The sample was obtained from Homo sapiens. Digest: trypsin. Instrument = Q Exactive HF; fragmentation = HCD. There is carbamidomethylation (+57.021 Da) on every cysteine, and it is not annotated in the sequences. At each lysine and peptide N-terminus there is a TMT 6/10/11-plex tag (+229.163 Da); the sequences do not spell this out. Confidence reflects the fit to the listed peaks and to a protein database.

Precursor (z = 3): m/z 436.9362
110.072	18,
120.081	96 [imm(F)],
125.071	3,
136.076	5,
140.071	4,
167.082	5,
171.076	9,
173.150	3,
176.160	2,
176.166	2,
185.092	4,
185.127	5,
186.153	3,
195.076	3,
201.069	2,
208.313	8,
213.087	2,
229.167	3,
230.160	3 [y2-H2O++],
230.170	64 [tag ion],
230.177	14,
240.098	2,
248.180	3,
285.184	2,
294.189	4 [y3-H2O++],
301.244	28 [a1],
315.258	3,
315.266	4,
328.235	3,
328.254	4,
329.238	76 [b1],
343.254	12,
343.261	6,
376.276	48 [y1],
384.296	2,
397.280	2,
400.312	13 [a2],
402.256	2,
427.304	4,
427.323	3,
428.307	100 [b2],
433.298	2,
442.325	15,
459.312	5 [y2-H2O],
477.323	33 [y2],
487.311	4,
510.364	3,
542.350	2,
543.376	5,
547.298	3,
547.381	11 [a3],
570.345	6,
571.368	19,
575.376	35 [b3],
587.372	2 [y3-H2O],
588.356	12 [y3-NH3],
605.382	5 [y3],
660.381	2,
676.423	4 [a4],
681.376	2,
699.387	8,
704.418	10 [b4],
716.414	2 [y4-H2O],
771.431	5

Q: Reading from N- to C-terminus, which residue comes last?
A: Residue: lysine (K).

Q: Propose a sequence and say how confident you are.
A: VVFEQTK - 99%

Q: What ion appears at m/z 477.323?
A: The ion observed at m/z 477.323 is y2. It represents the last 2 residues (TK), charge 1+.

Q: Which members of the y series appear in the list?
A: y1, y2 and y3.